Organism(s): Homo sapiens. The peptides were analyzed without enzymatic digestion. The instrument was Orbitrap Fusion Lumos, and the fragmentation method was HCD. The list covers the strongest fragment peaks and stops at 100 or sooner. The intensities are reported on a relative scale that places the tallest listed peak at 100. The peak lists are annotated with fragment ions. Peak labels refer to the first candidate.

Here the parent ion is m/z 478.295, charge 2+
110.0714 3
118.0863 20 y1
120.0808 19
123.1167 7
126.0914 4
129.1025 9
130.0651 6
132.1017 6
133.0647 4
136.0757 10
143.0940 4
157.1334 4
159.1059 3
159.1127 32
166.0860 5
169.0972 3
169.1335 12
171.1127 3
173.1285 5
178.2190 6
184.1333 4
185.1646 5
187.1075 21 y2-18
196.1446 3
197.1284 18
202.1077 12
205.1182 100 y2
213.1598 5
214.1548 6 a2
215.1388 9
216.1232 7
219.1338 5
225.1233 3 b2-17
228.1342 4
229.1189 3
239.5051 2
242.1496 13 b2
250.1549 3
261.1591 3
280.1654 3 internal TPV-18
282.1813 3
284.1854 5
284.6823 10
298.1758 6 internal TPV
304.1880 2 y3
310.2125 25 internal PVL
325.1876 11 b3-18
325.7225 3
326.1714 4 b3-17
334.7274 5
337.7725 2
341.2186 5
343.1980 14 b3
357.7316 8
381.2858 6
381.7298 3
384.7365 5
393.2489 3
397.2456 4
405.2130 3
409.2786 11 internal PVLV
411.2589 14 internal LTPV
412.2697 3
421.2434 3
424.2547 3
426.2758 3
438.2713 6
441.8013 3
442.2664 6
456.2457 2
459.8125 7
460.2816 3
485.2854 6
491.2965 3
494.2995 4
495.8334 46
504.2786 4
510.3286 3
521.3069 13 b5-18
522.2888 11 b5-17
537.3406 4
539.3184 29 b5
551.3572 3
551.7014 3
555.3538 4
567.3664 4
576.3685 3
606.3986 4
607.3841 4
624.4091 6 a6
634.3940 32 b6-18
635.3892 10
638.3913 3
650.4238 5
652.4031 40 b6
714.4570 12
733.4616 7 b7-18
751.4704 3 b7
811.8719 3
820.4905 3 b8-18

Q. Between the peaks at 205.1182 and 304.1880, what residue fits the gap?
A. Peak-to-peak difference 99.0698; matches valine (V), residue mass 99.0684.

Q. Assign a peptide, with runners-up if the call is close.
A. QLTPVLVSV
Est. probability: 99%

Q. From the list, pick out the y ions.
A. y1, y2 and y3.

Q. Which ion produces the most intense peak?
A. Identity of m/z 205.1182: y2 - the last 2 residues (SV), charge 1+.

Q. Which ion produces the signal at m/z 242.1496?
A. Ion b2 is the peak at m/z 242.1496: the first 2 residues (QL), charge 1+.